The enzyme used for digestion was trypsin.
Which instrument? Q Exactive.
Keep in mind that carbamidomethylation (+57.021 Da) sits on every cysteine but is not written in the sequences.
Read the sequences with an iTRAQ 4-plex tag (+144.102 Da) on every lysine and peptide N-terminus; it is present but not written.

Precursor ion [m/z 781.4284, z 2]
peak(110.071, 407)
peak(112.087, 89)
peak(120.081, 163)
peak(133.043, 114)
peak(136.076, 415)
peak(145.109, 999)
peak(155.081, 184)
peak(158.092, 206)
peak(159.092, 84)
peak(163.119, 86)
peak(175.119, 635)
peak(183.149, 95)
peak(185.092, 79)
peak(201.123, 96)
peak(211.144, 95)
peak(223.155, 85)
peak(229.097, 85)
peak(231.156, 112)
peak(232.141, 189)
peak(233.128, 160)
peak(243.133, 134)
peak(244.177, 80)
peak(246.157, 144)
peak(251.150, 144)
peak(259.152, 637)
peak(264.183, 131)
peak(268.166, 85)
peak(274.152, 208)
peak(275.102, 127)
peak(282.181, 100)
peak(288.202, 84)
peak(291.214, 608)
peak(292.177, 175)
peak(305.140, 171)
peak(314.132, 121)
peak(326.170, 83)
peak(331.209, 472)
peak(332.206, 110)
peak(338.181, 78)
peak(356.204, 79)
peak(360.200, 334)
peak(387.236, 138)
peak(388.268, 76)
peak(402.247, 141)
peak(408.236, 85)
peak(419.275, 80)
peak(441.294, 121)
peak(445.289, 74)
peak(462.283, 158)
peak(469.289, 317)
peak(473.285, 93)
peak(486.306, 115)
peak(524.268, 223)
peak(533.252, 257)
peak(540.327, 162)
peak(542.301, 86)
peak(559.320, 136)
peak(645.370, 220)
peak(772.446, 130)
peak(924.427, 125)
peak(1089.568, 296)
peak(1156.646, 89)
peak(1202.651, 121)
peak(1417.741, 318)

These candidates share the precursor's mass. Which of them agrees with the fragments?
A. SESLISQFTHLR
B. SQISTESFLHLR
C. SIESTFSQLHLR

Candidate B, SQISTESFLHLR.

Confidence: 99%
Fragment matches:
y1+: 175.12
y2+: 288.20
y6+: 772.45
y9+: 1089.57
y10+: 1202.65
b1+: 232.14
b2+: 360.20
b3+: 473.29
y1-NH3+: 158.09
y3-NH3+: 408.24
b4-H2O+: 542.30
a2+: 332.21
a3+: 445.29
H immonium: 110.07
R-NH3 immonium: 112.09
F immonium: 120.08
whole tag: 145.11